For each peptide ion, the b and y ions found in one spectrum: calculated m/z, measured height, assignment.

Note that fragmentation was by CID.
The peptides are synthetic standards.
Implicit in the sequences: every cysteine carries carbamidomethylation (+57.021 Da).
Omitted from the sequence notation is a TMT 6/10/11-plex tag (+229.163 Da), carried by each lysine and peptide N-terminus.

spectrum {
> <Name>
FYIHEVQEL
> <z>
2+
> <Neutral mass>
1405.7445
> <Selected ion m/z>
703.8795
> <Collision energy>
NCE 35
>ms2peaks
389.203=3(y3) 395.726=7(b4^2) 460.247=28(b5^2) 488.271=1(y4) 509.782=23(b6^2) 540.302=3(b2) 573.811=60(b7^2) 617.314=1(y5)
638.332=100(b8^2) 653.386=12(b3) 754.373=4(y6) 790.445=12(b4) 919.488=16(b5) 1018.556=23(b6) 1146.615=1(b7)
}

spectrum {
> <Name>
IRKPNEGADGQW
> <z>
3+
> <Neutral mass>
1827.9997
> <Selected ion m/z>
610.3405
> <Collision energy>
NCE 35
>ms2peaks
205.097=7(y1) 390.177=7(y3) 428.810=7(b3^2) 499.355=11(b2) 505.204=22(y4) 534.358=4(b5^2) 598.879=41(b6^2) 633.263=4(y6)
662.909=7(b8^2) 720.422=48(b9^2) 748.933=37(b10^2) 812.962=100(b11^2)
}

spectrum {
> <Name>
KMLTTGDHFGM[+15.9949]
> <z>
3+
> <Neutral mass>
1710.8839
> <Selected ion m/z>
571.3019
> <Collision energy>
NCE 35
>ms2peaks
166.053=2(y1) 223.075=5(y2) 294.218=1(b1^2) 359.738=3(b2^2) 370.143=11(y3) 416.280=6(b3^2) 441.177=1(y8^2) 466.804=3(b4^2)
497.719=33(y9^2) 507.202=9(y4) 517.328=22(b5^2) 545.838=5(b6^2) 563.239=4(y10^2) 587.428=2(b1) 603.352=83(b7^2) 671.881=100(b8^2)
679.250=3(y6) 718.469=1(b2) 745.416=17(b9^2) 773.926=15(b10^2) 780.298=5(y7) 881.346=1(y8) 1205.696=2(b7)
}

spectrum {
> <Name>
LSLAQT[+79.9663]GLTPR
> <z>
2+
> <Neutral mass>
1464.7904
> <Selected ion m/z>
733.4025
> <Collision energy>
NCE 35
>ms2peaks
272.172=10(y2) 343.254=6(b1) 373.219=15(y3) 430.286=4(b2) 486.303=2(y4) 518.763=2(y9^2) 543.370=46(b3) 614.407=5(b4)
724.339=100(y6) 742.466=2(b5) 923.480=3(b6) 980.502=1(b7) 1036.519=2(y9) 1093.586=20(b8) 1123.551=4(y10) 1194.633=2(b9)
1291.686=3(b10)
}

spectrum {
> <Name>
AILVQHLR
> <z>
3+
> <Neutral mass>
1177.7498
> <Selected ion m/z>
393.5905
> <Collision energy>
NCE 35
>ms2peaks
175.119=7(y1) 213.135=12(y3^2) 277.164=6(y4^2) 288.203=19(y2) 301.207=2(b1) 326.698=12(y5^2) 383.240=2(y6^2) 414.291=25(b2)
425.262=67(y3) 446.284=16(b6^2) 502.826=7(b7^2) 527.375=100(b3) 553.320=62(y4) 626.444=33(b4) 652.389=9(y5) 754.502=8(b5)
}

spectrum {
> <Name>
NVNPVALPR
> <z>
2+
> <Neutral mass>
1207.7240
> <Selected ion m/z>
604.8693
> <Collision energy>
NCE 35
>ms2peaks
175.119=5(y1) 228.650=2(y4^2) 272.172=19(y2) 344.213=61(b1) 385.256=11(y3) 433.266=2(y8^2) 443.282=41(b2) 456.293=14(y4)
555.361=7(y5) 557.324=100(b3) 652.414=79(y6) 654.377=7(b4) 753.446=26(b5) 766.457=82(y7) 824.483=94(b6) 865.525=45(y8)
937.567=95(b7) 1034.620=10(b8)
}

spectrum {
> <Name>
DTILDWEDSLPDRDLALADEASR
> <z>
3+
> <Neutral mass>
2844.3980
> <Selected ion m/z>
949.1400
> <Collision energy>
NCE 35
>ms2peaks
333.188=8(y3) 345.197=8(b1) 446.245=8(b2) 462.231=46(y4) 559.329=13(b3) 577.258=4(y5) 648.295=5(y6) 672.413=14(b4)
714.857=5(y13^2) 761.379=6(y7) 771.400=5(y14^2) 787.440=100(b5) 832.416=5(y8) 872.429=12(y16^2) 973.519=8(b6) 1043.021=8(b16^2)
1060.527=8(y10) 1102.562=10(b7) 1144.046=5(y20^2) 1216.628=4(y11) 1217.589=55(b8) 1304.621=5(b9) 1417.705=5(b10) 1628.824=1(y15)
1629.785=12(b12)
}

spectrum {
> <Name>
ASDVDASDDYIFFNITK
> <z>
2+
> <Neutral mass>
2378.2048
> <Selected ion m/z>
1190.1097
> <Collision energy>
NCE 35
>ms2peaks
376.276=10(y1) 388.239=4(b2) 477.323=22(y2) 503.266=56(b3) 590.407=12(y3) 602.335=12(b4) 704.450=23(y4) 717.362=100(b5)
788.399=17(b6) 851.519=27(y5) 875.431=9(b7) 990.458=58(b8) 998.587=55(y6) 1105.485=80(b9) 1111.671=24(y7) 1268.548=30(b10)
1274.735=69(y8) 1381.632=43(b11) 1389.762=55(y9) 1504.788=12(y10) 1528.700=24(b12) 1591.821=20(y11) 1662.858=72(y12) 1675.769=15(b13)
1777.885=17(y13) 1789.812=11(b14) 1876.953=29(y14) 1902.896=16(b15) 1991.980=3(y15)
}

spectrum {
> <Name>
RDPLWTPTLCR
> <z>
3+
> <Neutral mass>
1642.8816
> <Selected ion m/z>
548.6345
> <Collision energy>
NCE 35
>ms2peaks
175.119=5(y1) 193.639=11(b1^2) 251.153=81(b2^2) 275.144=1(y4^2) 299.679=1(b3^2) 323.671=13(y5^2) 335.150=4(y2) 356.221=9(b4^2)
374.195=4(y6^2) 386.271=3(b1) 448.234=8(y3) 449.261=29(b5^2) 467.234=1(y7^2) 499.785=39(b6^2) 501.298=23(b2) 523.776=1(y8^2)
572.303=6(y9^2) 598.351=12(b3) 629.816=4(y10^2) 646.334=100(y5) 655.377=19(b9^2) 711.435=9(b4) 735.392=21(b10^2) 747.382=27(y6)
897.514=5(b5) 933.461=14(y7) 998.562=3(b6) 1143.598=34(y9)
}

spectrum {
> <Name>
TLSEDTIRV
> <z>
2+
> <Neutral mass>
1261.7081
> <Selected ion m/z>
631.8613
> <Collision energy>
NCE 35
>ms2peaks
331.218=6(b1) 444.302=9(b2) 488.319=81(y4) 531.334=6(b3) 573.322=47(b8^2) 603.346=16(y5) 660.377=16(b4) 775.404=100(b5)
819.421=9(y7) 876.451=16(b6) 932.505=12(y8) 989.535=9(b7)
}

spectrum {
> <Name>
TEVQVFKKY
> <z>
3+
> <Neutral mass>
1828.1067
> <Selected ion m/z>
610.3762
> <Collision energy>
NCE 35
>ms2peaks
331.218=13(b1) 448.802=24(y3^2) 460.260=46(b2) 522.336=33(y4^2) 539.339=25(y2) 559.329=26(b3) 571.871=28(y5^2) 635.900=32(y6^2)
645.895=23(b7^2) 685.434=100(y7^2) 687.387=36(b4) 749.955=37(y8^2) 786.456=20(b5) 896.597=14(y3) 933.524=9(b6) 1043.665=15(y4)
1142.734=7(y5) 1270.792=2(y6) 1290.782=1(b7)
}

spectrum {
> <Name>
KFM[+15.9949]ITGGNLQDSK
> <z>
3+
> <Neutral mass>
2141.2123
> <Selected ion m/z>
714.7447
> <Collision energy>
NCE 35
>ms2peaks
294.218=3(b1^2) 353.700=12(y4^2) 367.752=7(b2^2) 376.276=14(y1) 410.242=3(y5^2) 441.270=17(b3^2) 463.308=100(y2) 467.264=2(y6^2)
497.812=12(b4^2) 548.335=16(b5^2) 574.809=3(y9^2) 576.846=12(b6^2) 578.335=52(y3) 587.428=9(b1) 605.357=9(b7^2) 631.351=12(y10^2)
662.378=38(b8^2) 704.869=7(y11^2) 706.393=33(y4) 718.920=5(b9^2) 734.497=2(b2) 782.950=40(b10^2) 819.477=19(y5) 840.463=98(b11^2)
881.532=5(b3) 883.979=9(b12^2) 933.520=7(y6) 990.542=9(y7) 994.616=29(b4) 1047.563=21(y8) 1095.664=3(b5) 1148.611=10(y9)
1209.707=2(b7) 1261.695=2(y10) 1323.750=2(b8)
}